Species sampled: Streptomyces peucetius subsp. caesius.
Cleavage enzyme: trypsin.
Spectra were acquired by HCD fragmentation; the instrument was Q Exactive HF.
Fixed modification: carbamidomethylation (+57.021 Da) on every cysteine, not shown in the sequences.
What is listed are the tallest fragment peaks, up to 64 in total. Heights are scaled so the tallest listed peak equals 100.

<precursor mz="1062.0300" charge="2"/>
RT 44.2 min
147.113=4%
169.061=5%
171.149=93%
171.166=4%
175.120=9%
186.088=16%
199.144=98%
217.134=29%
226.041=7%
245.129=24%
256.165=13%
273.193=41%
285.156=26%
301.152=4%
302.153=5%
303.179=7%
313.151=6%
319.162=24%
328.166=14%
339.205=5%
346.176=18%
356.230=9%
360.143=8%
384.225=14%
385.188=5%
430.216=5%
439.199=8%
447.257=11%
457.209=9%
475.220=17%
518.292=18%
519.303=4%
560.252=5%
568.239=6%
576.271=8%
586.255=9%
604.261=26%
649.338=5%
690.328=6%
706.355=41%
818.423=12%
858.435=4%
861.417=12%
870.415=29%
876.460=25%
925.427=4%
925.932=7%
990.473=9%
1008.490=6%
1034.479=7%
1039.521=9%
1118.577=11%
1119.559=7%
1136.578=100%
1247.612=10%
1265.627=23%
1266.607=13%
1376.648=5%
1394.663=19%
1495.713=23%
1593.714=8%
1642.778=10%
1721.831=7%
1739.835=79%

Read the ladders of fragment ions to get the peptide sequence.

The precursor ion at m/z 1062.0300 carries charge 2+, so its neutral mass is 2122.045 Da.

We read the y series from the C-terminus, starting from water plus a proton (19.018):
y1 147.113: +128.095 = K
y3 319.162: +172.049 = a gap that may be D + G (this step gives no order)
y4 447.257: +128.095 = K
y5 518.292: +71.035 = A
y6 649.338: +131.046 = M
y7 706.355: +57.017 = G
y9 876.460: +170.105 = a gap that may be A + V, or G + L/I (this step gives no order)
y10 1039.521: +163.061 = Y
y11 1136.578: +97.057 = P
y12 1265.627: +129.049 = E
y13 1394.663: +129.036 = E
y14 1495.713: +101.050 = T
y15 1642.778: +147.065 = F
y16 1739.835: +97.057 = P
Going from the last y ion to the whole peptide (MH+): 383.22 = an open gap

b series (read from the N-terminus; start 1.007, a proton):
b2 199.144: +198.137 = maybe V + V
b3 256.165: +57.021 = G
b4 384.225: +128.060 = Q
b? 858.435: +474.210 = an open gap

Partial sequence: [198.137 Da]GQPFTEEPY[170.105 Da]GMAK[172.049 Da]K.

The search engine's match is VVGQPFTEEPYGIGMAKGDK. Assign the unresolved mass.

VV weighs 198.137, for the gap of 198.137.
GI weighs 170.106, for the gap of 170.105.
GD weighs 172.048, for the gap of 172.049.
The whole peptide comes to 2122.040 Da, against 2122.045 measured.

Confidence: confident, 99%
Ions assigned: y1 +K = 147.113, y3 +GD = 319.162, y4 +K = 447.257, y5 +A = 518.292, y6 +M = 649.338, y7 +G = 706.355, y9 +GI = 876.460, y10 +Y = 1039.521, y11 +P = 1136.578, y12 +E = 1265.627, y13 +E = 1394.663, y14 +T = 1495.713, y15 +F = 1642.778, y16 +P = 1739.835, y16++ = 870.415, b2 +VV = 199.144, b3 +G = 256.165, b4 +Q = 384.225, b8 = 858.435, y3-H2O = 301.152, y11-H2O = 1118.577, y11-NH3 = 1119.559, y13-H2O = 1376.648, y16-H2O = 1721.831, y16-H2O++ = 861.417, y17-NH3++ = 925.932, a2 = 171.149, a4 = 356.230, int(GQ) = 186.088, int(PF-CO) = 217.134, int(PF) = 245.129, int(VGQ) = 285.156, int(IGM) = 302.153, int(PFT-H2O) = 328.166, int(PFT) = 346.176, int(TEE) = 360.143, int(PFTE) = 475.220, int(PFTEE) = 604.261